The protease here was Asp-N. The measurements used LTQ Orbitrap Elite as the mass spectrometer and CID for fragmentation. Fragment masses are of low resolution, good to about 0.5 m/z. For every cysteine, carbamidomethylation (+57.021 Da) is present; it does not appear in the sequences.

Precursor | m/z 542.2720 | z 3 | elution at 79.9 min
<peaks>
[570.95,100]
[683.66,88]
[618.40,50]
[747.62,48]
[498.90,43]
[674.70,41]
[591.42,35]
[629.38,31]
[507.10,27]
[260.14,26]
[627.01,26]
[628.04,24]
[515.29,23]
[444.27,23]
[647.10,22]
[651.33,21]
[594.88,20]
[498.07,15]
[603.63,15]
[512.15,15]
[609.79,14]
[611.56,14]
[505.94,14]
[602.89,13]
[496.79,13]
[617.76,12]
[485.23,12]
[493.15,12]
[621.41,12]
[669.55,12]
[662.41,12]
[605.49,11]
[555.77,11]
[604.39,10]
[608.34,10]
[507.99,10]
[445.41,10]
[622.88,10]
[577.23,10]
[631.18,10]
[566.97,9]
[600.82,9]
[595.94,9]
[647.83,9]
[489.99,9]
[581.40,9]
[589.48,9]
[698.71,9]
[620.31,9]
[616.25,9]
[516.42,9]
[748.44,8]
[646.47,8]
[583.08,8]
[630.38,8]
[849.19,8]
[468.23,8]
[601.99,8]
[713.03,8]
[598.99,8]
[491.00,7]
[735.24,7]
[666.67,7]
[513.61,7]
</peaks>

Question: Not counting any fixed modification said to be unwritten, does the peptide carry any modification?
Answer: No modification to report.

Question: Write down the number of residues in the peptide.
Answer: It has 15 residues.

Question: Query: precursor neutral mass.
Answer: 1623.794 Da, from (m/z − 1.00728) × 3.

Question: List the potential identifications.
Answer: {"DSKGSMENFNAAIKL": "firm, 99%"}

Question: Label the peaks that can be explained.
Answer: 260.14 y2 | 444.27 y4 | 515.29 y5 | 629.38 y6 | 647.83 y12^2 | 735.24 b7 | 849.19 b8 | 498.90 b9^2 | 555.77 b10^2 | 591.42 b11^2 | 627.01 b12^2 | 683.66 b13^2 | 747.62 b14^2 | 516.42 y5+i | 630.38 y6+i

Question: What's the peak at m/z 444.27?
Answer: The peak at m/z 444.27 comes from y4, that is, the last 4 residues (AIKL), charge 1+.

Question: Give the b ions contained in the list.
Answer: b7, b8, b9, b10, b11, b12, b13 and b14.

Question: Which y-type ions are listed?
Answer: y2, y4, y5, y6 and y12.

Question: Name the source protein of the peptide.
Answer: Probable mitochondrial import receptor subunit tom70 (tom70, O14217), residues 362 to 376.